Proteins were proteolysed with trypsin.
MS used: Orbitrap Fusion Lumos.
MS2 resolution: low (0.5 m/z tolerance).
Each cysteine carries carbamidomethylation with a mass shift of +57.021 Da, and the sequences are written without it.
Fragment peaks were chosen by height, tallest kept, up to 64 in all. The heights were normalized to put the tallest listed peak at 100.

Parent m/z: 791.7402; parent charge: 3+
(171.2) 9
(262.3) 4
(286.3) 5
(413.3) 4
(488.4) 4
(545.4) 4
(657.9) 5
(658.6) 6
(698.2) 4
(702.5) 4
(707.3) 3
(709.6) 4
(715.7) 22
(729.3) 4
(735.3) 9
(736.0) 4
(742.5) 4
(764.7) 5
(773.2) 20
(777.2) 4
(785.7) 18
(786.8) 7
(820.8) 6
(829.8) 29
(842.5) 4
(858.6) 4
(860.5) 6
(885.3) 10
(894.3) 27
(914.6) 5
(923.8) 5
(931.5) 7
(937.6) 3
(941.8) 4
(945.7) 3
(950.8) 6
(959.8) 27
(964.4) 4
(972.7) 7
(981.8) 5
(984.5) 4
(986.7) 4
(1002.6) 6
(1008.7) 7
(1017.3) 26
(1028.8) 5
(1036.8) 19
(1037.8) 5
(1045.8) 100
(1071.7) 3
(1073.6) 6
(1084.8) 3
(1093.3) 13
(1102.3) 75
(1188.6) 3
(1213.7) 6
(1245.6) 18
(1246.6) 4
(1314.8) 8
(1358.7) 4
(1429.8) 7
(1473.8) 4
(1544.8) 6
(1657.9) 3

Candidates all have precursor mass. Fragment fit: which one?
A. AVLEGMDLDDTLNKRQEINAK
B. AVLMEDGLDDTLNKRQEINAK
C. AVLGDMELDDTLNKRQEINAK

AVLGDMELDDTLNKRQEINAK, listed as C. The matched b and y ions number 16 for A, 15 for B and 18 for C.

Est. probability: 0.99
Peak assignments: 171.2 is b2, 657.9 is y11++, 702.5 is y6, 715.7 is y12++, 735.3 is y19+++, 773.2 is y13++, 785.7 is precursor-H2O+++, 829.8 is y14++, 858.6 is y7, 885.3 is y15-H2O++, 894.3 is y15++, 959.8 is y16++, 986.7 is y8, 1017.3 is y17++, 1036.8 is y18-H2O++, 1045.8 is y18++, 1093.3 is y19-H2O++, 1102.3 is y19++, 1213.7 is y10, 1245.6 is a12, 1314.8 is y11, 1429.8 is y12, 1544.8 is y13, 1657.9 is y14